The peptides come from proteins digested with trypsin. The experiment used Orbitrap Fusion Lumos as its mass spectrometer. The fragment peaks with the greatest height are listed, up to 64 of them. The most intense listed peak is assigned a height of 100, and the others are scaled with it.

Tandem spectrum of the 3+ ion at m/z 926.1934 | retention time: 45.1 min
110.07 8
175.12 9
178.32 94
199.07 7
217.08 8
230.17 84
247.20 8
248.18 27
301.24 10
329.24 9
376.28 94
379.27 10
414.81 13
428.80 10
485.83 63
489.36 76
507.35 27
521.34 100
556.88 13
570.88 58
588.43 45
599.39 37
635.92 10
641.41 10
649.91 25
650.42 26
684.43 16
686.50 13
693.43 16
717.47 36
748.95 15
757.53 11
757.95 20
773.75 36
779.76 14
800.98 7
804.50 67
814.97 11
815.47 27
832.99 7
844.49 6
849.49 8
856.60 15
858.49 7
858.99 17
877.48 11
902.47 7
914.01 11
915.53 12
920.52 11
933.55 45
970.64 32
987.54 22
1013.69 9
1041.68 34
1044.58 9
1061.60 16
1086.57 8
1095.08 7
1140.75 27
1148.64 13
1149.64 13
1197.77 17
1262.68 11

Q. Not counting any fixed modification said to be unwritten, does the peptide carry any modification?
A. Yes, report a TMT 6/10/11-plex tag on the N-terminus, a TMT 6/10/11-plex tag on K2 and a TMT 6/10/11-plex tag on K20.

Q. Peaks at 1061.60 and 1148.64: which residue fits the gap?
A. A residue mass of 87.03, that of serine (S), matches the observed gap of 87.04.

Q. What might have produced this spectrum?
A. (tmt)-VK(tmt)AVNAVGTSENSQESEVIK(tmt) (99%)

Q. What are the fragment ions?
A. y1 = 376.28 | y2 = 489.36 | y3 = 588.43 | y4 = 717.47 | y5 = 804.50 | y6 = 933.55 | y7 = 1061.60 | y8 = 1148.64 | y9 = 1262.68 | b1 = 329.24 | b2 = 686.50 | b3 = 757.53 | b3++ = 379.27 | b4 = 856.60 | b4++ = 428.80 | b5 = 970.64 | b5++ = 485.83 | b6 = 1041.68 | b6++ = 521.34 | b7 = 1140.75 | b7++ = 570.88 | b8 = 1197.77 | b8++ = 599.39 | b9++ = 649.91 | b10++ = 693.43 | b11++ = 757.95 | b12++ = 814.97 | b13++ = 858.49 | b17++ = 1095.08 | y6-H2O = 915.53 | y7-NH3 = 1044.58 | b10-H2O++ = 684.43 | b11-H2O++ = 748.95 | b13-H2O++ = 849.49 | b14-NH3++ = 914.01 | b17-NH3++ = 1086.57 | a1 = 301.24 | a6 = 1013.69 | parent-NH3+++ = 920.52 | int SE-H2O = 199.07 | int SE = 217.08 | intact tag = 230.17 | b9++ 13C = 650.42 | y8 13C = 1149.64

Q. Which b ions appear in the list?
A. b1, b2, b3, b4, b5, b6, b7, b8, b9, b10, b11, b12, b13 and b17.

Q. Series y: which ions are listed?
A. y1, y2, y3, y4, y5, y6, y7, y8 and y9.